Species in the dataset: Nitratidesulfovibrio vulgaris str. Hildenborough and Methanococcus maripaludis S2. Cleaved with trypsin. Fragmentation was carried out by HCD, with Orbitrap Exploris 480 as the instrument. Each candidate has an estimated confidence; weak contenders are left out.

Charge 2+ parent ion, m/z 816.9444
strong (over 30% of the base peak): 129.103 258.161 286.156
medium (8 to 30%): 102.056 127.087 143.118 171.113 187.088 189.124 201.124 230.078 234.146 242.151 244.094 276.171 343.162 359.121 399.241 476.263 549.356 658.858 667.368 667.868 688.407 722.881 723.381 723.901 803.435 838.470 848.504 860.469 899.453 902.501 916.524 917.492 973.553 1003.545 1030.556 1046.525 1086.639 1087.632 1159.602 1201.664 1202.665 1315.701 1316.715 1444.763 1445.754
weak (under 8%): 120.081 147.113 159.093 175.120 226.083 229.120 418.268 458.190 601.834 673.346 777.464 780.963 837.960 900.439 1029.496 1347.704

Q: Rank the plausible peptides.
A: VWIFKGELLDNEVA
Confidence: near certain

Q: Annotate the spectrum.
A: 286.156 (b2), 258.161 (a2), 399.241 (b3), 723.381 (b12²⁺ 13C), 189.124 (y2), 359.121 (int DNE), 722.881 (b12²⁺), 1202.665 (b10 13C), 1201.664 (b10), 973.553 (b8), 1445.754 (b12 13C), 860.469 (b7), 102.056 (imm E), 1086.639 (b9), 1444.763 (b12), 171.113 (y2-H2O), 1316.715 (b11 13C), 343.162 (int LDN), 1315.701 (b11), 120.081 (imm F), 159.093 (imm W), 458.190 (int DNEV)

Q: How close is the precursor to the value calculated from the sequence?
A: With a calculated m/z of 816.9352, the error comes to +11.2 ppm.